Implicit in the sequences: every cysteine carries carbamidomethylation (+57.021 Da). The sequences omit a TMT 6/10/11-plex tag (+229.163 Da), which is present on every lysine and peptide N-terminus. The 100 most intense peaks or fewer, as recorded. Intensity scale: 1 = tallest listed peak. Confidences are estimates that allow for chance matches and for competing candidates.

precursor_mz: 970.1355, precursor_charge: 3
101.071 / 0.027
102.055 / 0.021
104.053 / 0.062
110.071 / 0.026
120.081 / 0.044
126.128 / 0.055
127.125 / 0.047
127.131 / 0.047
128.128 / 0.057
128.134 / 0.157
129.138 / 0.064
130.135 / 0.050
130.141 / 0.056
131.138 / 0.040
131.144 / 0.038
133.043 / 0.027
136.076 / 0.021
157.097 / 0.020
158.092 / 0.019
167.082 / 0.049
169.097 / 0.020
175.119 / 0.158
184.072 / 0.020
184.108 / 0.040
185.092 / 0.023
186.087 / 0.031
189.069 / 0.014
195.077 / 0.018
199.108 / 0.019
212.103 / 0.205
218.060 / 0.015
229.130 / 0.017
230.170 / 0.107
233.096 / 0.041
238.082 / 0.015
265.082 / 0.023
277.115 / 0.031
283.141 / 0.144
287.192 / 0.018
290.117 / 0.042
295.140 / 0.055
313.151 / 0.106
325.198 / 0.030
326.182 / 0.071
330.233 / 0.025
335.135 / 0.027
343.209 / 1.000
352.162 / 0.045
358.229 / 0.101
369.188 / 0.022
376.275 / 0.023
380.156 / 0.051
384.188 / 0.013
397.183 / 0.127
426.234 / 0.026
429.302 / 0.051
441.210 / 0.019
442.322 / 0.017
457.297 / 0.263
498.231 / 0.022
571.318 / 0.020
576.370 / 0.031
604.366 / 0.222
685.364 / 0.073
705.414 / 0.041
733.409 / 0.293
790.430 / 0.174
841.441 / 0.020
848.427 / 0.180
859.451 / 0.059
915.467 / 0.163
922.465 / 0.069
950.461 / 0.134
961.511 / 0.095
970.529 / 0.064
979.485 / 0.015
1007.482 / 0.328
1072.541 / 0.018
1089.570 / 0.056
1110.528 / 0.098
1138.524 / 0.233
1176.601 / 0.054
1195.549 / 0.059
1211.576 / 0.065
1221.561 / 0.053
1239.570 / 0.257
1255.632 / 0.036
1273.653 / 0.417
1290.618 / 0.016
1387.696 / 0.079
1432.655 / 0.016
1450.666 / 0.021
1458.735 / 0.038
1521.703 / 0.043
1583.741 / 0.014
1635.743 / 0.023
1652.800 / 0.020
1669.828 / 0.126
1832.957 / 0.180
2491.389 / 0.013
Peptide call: GAVFEGCGMTPNANPSQIYNIDPAR
Conf.: firm, 99%
Runners-up: none found
Elemental formula: C122[13C]4H195N34[15N]O40S2; Monoisotopic mass: 2907.3847 Da; Matched intensity: 88%; Backbone bonds with an ion: 21 of 24; Species: Homo sapiens
Annotation:
mz,ion
101.07,immonium Q
102.06,immonium E
104.05,immonium M
120.08,immonium F
126.13,reporter
127.13,reporter
127.13,reporter
128.13,reporter
128.13,reporter
129.14,reporter
130.14,reporter
130.14,reporter
131.14,reporter
131.14,reporter
133.04,immonium C(cam)
136.08,immonium Y
157.10,internal PS-CO
158.09,y1-NH3+
167.08,internal PS-H2O
169.10,internal PA
175.12,y1+
184.11,internal PN-CO
185.09,internal PS
186.09,internal NA
189.07,internal GM
199.11,internal TP
212.10,internal PN
218.06,internal GC
229.13,y2-NH3+
230.17,whole tag
233.10,internal MT
283.14,internal PNA
287.19,b1+
290.12,internal GMT
295.14,internal TPN-H2O
313.15,internal TPN
325.20,y3-H2O+
326.18,y3-NH3+
330.23,a2+
343.21,y3+
358.23,b2+
384.19,internal TPNA
397.18,internal PNAN
426.23,internal PSQI
429.30,a3+
441.21,y4-NH3+
457.30,b3+
571.32,y5+
576.37,a4+
604.37,b4+
685.36,y6+
705.41,a5+
733.41,b5+
790.43,b6+
848.43,y7+
922.47,a7+
950.46,b7+
961.51,y8+
979.49,a8+
1007.48,b8+
1072.54,y9-NH3+
1089.57,y9+
1110.53,a9+
1138.52,b9+
1176.60,y10+
1211.58,a10+
1221.56,b10-H2O+
1239.57,b10+
1255.63,y11-H2O+
1273.65,y11+
1387.70,y12+
1432.66,b12-H2O+
1450.67,b12+
1458.74,y13+
1521.70,b13+
1635.74,b14+
1652.80,y15-NH3+
1669.83,y15+

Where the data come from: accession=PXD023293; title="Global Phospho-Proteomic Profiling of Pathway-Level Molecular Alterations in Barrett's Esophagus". In terms of species, the sample is from Homo sapiens. Conditions of this sample: material: esophageal biopsy; multiplexed: Barrett's esophagus, paired adjacent normal and non-Barrett's control biopsies. Protease used: trypsin. Instrument of acquisition: Q Exactive HF-X. Multiply charged fragments may be listed at their singly charged m/z, since the data were charge-deconvoluted.